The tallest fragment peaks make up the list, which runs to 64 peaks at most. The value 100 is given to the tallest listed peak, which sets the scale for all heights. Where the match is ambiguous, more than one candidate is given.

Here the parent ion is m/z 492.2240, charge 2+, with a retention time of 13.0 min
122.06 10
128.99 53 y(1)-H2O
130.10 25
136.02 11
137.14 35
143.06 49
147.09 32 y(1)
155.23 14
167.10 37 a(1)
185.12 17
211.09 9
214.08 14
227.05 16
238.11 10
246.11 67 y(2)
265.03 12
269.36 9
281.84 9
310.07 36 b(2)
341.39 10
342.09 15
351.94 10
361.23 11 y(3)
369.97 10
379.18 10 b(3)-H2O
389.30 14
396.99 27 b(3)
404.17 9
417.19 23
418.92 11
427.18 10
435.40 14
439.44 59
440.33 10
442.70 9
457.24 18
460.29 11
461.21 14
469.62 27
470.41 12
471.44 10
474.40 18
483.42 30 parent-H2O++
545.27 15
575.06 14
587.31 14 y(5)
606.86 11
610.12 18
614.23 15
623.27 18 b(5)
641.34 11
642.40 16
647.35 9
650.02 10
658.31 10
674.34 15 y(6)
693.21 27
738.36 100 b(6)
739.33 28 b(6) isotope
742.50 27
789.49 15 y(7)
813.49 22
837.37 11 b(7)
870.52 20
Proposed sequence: H[+57.0215]DSPEDVK - tentative, 60%; alternatively [+57.0215]-HDSPEDVK - doubtful, 30%

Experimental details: This one is from Homo sapiens. The sample: strain: HEK293 Flp-In T-REx; material: whole cell lysate; medium: SILAC DMEM high glucose with 10% dialyzed FBS; time: 72 h after siRNA transfection; silac mix: TRABD siRNA versus non-targeting siRNA. Proteolysis was carried out with trypsin. Fragmentation was carried out by HCD, with Orbitrap Ascend as the instrument. Fragment tolerance: 0.5 m/z.